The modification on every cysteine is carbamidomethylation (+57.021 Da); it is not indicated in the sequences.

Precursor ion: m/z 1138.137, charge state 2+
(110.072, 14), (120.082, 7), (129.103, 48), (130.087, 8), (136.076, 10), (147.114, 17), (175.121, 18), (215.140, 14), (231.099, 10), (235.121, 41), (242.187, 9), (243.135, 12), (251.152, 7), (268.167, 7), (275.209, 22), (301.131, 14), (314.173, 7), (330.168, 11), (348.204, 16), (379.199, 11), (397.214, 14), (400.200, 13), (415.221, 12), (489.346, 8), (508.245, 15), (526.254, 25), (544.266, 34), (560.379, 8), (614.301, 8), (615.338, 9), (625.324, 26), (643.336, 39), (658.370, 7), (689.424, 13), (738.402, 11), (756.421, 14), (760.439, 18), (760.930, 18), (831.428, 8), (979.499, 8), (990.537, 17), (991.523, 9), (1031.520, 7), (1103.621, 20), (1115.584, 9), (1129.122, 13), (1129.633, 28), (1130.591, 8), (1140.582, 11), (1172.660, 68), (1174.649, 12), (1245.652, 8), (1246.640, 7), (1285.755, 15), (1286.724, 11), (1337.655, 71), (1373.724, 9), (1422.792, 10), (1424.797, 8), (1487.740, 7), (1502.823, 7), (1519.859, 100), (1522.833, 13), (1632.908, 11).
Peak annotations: imm(H) at 110.072, y1-H2O at 129.103, y1-NH3 at 130.087, y1 at 147.114, a2 at 215.140, int TE at 231.099, int PH at 235.121, int LK at 242.187, b2 at 243.135, int HL at 251.152, y2 at 275.209, b3 at 314.173, int TEV at 330.168, int LPH at 348.204, b4-H2O at 397.214, b4 at 415.221, y4 at 489.346, b5-H2O at 526.254, b5 at 544.266, y5 at 560.379, a6 at 615.338, b6-H2O at 625.324, b6 at 643.336, y6 at 689.424, b7-H2O at 738.402, b7 at 756.421, y14++ at 760.439, b9 at 990.537, b10 at 1103.621, parent-H2O++ at 1129.122, parent-NH3++ at 1129.633, y11 at 1172.660, y12 at 1285.755, y13 at 1422.792, y14-NH3 at 1502.823, y14 at 1519.859
Candidates:
1) ELATEVLPHLPTAVDEATLKK (confident)
Chemical formula: C102H171N25O33 | Calculated monoisotopic mass: 2274.2471 Da | Cleavages seen: 14 of 20 | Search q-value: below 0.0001 | Protein: 2-oxoglutarate dehydrogenase, mitochondrial (KGD1, A0A1D8PJ26) | Residues: 578-598 | Taxon: Candida albicans

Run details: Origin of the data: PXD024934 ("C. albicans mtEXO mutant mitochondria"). The material is from Candida albicans. Proteins were digested with trypsin. Setup: LTQ Orbitrap Elite, HCD.